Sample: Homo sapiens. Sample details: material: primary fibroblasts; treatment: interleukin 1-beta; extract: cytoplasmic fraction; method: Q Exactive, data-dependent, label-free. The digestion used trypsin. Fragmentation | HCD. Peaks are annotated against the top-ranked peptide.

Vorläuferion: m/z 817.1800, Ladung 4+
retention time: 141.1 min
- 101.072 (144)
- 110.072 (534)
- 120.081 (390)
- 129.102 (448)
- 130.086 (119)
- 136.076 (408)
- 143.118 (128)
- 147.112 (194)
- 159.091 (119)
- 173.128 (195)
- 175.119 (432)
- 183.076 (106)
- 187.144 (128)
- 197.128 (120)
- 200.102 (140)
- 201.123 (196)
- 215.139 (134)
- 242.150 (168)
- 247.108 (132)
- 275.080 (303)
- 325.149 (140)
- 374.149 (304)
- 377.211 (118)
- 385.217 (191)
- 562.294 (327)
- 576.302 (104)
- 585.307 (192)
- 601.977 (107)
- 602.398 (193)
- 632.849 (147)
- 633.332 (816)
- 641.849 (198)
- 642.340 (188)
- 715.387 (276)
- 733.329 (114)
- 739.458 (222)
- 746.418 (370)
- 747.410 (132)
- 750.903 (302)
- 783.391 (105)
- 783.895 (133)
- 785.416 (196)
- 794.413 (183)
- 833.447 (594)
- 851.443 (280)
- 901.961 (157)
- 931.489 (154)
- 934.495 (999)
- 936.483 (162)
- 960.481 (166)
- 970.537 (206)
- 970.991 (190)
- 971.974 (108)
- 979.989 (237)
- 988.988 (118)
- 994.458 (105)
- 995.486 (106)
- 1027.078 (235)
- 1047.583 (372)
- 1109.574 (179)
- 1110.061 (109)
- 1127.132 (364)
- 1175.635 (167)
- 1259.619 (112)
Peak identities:
ion	m/z
y1 +R	175.119
y3 +TT	377.211
y5 +NA	562.294
y6 +A	633.332
y7 +I	746.418
y8 +S	833.447
y9 +T	934.495
y10 +I	1047.583
y11 +Q	1175.635
b3 +RLD	385.217
b8	931.489
b10++ +HT	585.307
b11++ +I	641.849
b12++ +F	715.387
b13++ +A	750.903
b14++ +S	794.413
b15++ +N	851.443
b16++ +T	901.961
b18++ +SS	988.988
b20++ +LQ	1109.574
b7-NH3	785.416
b10-H2O++	576.302
b11-H2O++	632.849
b17-H2O++	936.483
b18-H2O++	979.989
int. SL-CO	173.128
int. TI-CO	187.144
int. TI-H2O	197.128
int. SL	201.123
int. TI	215.139
int. LQ	242.150
immonium Q	101.072
immonium H	110.072
immonium F	120.081
Leading candidate: RLDKFAAEHTIFASNTSSLQITSIANATTR picked at isotope +1 - probable, 90%
Modifications: none
Elemental formula: C141H230N42O47
Monoisotopic mass: 3263.6899 Da
Bond coverage: 19 of 29
Protein's organism: Homo sapiens